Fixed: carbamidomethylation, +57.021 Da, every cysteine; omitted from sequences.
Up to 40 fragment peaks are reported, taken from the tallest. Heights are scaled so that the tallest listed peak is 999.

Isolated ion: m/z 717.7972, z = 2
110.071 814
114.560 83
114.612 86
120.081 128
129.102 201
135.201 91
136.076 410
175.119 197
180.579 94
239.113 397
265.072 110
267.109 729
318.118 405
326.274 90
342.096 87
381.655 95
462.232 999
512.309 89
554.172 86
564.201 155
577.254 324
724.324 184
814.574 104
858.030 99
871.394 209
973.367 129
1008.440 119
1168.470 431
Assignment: HECHFFN(deam)GTER
Probability correct: 99%
Mods: deamidation on N7 | Monoisotopic mass: 1433.5782 Da | Order taken from the database: H1-E2, G8-E10
Ion assignments: 110.071: imm. H | 120.081: imm. F | 175.119: y1 | 239.113: a2 | 267.109: b2 | 462.232: y4 | 564.201: b4 | 577.254: y5 | 724.324: y6 | 871.394: y7 | 973.367: b7 | 1008.440: y8 | 1168.470: y9

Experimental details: The sample was taken from Homo sapiens. Formalin-fixed paraffin-embedded tumor tissues from 20 patients with diffuse large B-cell lymphoma were profiled by super-SILAC spike-in proteomics with hybrid label-free quantification to test whether protein expression segregates the cell-of-origin subtypes (ABC vs GCB). Each patient sample was fractionated into six strong anion exchange fractions, and support vector machines were used to select discriminating proteins. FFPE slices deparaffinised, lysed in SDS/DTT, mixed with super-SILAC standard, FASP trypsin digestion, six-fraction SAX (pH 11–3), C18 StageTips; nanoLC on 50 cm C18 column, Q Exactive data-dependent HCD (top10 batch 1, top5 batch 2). Experimental condition: material: formalin-fixed paraffin-embedded tumor tissue; clinical group: diffuse large B-cell lymphoma; mixed: patient tumor and super-SILAC cell line standard; extract: tryptic peptides, strong anion exchange fractionation. Fragmentation was done with HCD.